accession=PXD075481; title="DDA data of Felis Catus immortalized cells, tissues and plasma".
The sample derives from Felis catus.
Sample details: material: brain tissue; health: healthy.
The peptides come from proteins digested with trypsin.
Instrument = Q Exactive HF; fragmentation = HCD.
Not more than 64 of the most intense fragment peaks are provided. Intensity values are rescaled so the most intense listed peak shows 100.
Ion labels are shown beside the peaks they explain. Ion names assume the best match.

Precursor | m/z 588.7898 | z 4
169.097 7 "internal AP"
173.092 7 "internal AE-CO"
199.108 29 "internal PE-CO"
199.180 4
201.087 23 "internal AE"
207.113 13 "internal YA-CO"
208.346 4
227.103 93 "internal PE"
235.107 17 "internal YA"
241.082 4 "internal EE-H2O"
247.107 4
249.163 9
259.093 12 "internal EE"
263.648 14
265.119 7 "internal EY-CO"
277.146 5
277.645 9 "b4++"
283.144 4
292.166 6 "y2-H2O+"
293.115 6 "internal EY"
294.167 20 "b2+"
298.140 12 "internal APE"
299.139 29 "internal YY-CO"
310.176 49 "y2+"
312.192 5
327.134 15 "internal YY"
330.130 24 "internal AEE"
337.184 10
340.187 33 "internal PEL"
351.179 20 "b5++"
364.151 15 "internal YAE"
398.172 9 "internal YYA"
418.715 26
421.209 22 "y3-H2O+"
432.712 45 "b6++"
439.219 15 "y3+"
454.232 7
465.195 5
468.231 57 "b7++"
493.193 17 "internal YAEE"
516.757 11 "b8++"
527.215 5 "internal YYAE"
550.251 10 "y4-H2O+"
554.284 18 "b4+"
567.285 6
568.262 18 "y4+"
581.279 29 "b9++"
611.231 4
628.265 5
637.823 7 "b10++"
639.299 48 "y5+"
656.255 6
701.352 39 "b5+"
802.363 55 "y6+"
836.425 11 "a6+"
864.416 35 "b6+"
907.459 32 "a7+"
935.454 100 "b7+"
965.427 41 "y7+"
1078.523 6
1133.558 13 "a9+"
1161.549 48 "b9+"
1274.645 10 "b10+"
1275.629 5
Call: RHPYFYAPELLYYAEEYK
Certainty: 0.99
Modified residues: none
Formula: C115H154N24O30
Calculated monoisotopic mass: 2351.1263 Da
From protein: Albumin (ALB, P49064)
Protein positions: 169-186
Species: Felis catus